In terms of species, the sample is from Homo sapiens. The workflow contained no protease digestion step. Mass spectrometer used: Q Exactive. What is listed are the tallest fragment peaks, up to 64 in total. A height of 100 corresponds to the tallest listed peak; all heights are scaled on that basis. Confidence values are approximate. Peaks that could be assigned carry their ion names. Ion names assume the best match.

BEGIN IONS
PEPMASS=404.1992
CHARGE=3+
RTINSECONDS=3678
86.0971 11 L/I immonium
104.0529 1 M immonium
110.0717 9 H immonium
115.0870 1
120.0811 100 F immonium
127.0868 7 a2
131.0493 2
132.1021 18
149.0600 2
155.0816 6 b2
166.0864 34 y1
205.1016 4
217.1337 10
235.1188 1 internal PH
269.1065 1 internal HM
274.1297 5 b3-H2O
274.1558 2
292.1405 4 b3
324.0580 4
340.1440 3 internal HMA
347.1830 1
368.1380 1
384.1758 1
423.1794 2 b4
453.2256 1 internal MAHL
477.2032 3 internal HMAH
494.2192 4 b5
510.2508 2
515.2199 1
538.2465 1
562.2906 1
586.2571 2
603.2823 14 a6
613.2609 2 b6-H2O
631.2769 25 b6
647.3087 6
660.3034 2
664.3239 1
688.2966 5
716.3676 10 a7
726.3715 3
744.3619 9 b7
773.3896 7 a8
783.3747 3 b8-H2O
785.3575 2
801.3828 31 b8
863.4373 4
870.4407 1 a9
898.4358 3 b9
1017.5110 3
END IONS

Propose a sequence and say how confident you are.
GPHMAHLGPFF
Posterior probability: 99%

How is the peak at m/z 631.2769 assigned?
m/z 631.2769 = b6; the first 6 residues (GPHMAH), charge 1+.